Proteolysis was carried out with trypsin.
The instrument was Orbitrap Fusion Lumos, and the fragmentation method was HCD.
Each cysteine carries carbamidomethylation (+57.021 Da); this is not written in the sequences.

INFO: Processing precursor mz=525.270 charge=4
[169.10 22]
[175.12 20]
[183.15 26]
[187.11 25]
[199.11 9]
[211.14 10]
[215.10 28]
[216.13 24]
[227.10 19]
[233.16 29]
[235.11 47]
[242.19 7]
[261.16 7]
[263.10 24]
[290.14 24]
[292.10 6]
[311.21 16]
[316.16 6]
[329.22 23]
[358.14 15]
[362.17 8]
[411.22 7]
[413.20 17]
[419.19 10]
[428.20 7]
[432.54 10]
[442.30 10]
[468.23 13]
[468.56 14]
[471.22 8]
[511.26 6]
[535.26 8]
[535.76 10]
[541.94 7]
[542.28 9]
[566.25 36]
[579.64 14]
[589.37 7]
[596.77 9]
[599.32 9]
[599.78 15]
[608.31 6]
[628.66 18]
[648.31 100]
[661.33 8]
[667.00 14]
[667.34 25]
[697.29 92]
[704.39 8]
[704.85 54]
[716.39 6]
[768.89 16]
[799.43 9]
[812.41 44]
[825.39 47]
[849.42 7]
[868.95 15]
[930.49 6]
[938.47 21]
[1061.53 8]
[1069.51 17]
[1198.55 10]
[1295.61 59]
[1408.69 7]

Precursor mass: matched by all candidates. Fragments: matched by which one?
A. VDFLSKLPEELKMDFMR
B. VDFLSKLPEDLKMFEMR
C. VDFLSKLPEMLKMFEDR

Final answer: C, VDFLSKLPEMLKMFEDR. Matches (b and y ions) = 19 for A, 19 for B and 26 for C.

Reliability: very high, 99%
Fragment matches: y1 = 175.12, y2 = 290.14, y3 = 419.19, y4 = 566.25, y5 = 697.29, y6 = 825.39, y6^2 = 413.20, y7 = 938.47, y8 = 1069.51, y8^2 = 535.26, y9 = 1198.55, y9^2 = 599.78, y10 = 1295.61, y10^2 = 648.31, y10^3 = 432.54, y11 = 1408.69, y11^2 = 704.85, y12^2 = 768.89, y13^2 = 812.41, y13^3 = 541.94, y14^2 = 868.95, y14^3 = 579.64, y15^3 = 628.66, y16^3 = 667.00, b2 = 215.10, b3 = 362.17, a2 = 187.11, int. LP-CO = 183.15, int. PE-CO = 199.11, int. LP = 211.14, int. SK = 216.13, int. PE = 227.10, int. FL-CO = 233.16, int. DF-CO = 235.11, int. KL = 242.19, int. FL = 261.16, int. DF = 263.10, int. LSK-H2O = 311.21, int. LSK = 329.22, int. PEM = 358.14, int. LSKL = 442.30, int. LPEM = 471.22, int. PEMLK = 599.32, y8^2 iso1 = 535.76, y13^3 iso1 = 542.28, y16^3 iso1 = 667.34